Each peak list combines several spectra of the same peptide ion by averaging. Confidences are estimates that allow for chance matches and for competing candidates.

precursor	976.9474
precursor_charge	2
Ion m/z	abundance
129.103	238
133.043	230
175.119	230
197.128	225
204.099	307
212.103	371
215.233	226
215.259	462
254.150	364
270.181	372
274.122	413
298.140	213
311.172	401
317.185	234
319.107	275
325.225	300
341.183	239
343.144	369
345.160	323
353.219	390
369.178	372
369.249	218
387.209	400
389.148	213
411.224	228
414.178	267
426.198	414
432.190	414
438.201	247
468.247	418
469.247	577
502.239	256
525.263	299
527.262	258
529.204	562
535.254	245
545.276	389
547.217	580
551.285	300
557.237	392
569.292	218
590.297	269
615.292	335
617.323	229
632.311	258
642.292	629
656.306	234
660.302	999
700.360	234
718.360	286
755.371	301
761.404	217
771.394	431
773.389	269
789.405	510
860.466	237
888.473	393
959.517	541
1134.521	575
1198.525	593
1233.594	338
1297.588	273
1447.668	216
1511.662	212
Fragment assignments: {"175.119": "y1+", "1198.525": "y11+", "1297.588": "y12+", "1511.662": "y14+", "343.144": "b3+", "557.237": "b5+", "656.306": "b6+", "755.371": "b7+", "1134.521": "y11-CH4SO+", "1233.594": "y12-CH4SO+", "1447.668": "y14-CH4SO+"}
Ranked matches: {"MPNVDVVGEM[Oxidation]VNTMSASR": "moderate", "MPNVDVVGEMVNTM[Oxidation]SASR": "very weak"}

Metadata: Sampled organism(s): Escherichia coli. Fragmentation used: HCD.